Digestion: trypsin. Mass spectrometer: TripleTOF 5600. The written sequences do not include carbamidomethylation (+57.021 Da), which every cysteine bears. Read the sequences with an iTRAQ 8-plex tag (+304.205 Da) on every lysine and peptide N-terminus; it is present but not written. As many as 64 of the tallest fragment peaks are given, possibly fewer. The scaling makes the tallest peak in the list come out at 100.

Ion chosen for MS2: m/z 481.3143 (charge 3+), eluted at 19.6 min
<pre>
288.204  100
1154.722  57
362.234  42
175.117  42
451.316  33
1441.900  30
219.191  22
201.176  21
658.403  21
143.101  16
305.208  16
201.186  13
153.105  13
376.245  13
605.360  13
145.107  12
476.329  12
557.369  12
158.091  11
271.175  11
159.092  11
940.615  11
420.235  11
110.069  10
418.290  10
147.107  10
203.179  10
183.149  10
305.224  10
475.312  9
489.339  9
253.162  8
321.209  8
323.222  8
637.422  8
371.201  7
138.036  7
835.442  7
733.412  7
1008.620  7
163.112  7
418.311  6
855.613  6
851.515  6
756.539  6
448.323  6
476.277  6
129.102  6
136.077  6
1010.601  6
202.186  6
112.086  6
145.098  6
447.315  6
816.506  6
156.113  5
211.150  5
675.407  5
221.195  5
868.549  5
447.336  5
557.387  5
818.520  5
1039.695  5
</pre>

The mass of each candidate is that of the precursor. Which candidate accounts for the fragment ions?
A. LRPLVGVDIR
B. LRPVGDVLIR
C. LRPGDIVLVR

A fits best. Count of matched b and y ions: 6 for A, 4 for B and 2 for C.

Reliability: 0.95
Identified fragments: 175.117 y1 +R | 288.204 y2 +I | 418.290 b1 +L | 940.615 b6 | 1039.695 b7 +V | 1154.722 b8 +D | 158.091 y1-NH3 | 271.175 y2-NH3 | 851.515 y8-NH3 | 557.369 b2-NH3 | 475.312 parent-H2O 3+ | 1441.900 parent | 112.086 Imm-R-NH3